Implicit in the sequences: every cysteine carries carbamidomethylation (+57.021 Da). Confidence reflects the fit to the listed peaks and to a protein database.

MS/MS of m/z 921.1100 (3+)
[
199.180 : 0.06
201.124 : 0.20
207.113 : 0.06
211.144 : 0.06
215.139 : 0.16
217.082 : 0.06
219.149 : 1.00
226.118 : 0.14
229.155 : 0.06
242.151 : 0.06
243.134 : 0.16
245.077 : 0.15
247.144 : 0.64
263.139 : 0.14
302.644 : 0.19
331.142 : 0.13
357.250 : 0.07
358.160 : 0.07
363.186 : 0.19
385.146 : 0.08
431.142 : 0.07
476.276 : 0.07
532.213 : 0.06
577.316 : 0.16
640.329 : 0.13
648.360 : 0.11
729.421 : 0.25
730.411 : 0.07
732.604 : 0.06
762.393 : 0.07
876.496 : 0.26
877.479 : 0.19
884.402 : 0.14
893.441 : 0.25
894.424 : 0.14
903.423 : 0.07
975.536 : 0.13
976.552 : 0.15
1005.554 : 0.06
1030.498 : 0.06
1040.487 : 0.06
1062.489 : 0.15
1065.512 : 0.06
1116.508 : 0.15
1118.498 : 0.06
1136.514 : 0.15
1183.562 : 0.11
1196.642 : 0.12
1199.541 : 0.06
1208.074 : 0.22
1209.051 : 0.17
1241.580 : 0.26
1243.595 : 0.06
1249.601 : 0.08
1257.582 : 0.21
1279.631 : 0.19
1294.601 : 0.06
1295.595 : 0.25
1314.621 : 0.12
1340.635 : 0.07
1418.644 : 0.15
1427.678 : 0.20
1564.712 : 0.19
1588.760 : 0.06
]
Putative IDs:
1) FVVGSFGTCLQHSVSNFMNATLSEK at M+1, fairly high, 90%
PTMs: only the fixed ones; Formula: C121H186N32O38S2; Calculated monoisotopic mass: 2759.3047 Da; Matched intensity: 49%; Bonds covered: 14 of 24; Protein match: Kinetochore-associated protein 1 (KNTC1, P50748); Location: 1274-1298; Precursor neutral mass: 2760.308 Da (M+1 peak)
Annotated peaks: a2 219.149 | b2 247.144 | y11 1241.580 | y8 893.441 | y22++ 1208.074 | y23++ 1257.582 | y13 1427.678 | int. LS 201.124 | y14 1564.712 | y3 363.186 | int. TL 215.139 | y5 577.316 | y19++ 1062.489 | y16-H2O++ 894.424 | y6 648.360 | y12 1340.635 | y7 762.393 | y4 476.276 | b15-H2O 1588.760 | int. SE 217.082 | y22-NH3++ 1199.541 | int. LQ 242.151 | y9 1040.487

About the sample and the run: Material from Homo sapiens was analysed. Conditions of this sample: strain: OVISE; material: cultured cells; genotype: ARID1A mutant with tet-inducible wild-type ARID1A; treatment: vehicle (DMSO); time: 96 h; medium: RPMI 1640 with 10% fetal calf serum. Proteolysis was carried out with trypsin. Fragmentation technique: HCD.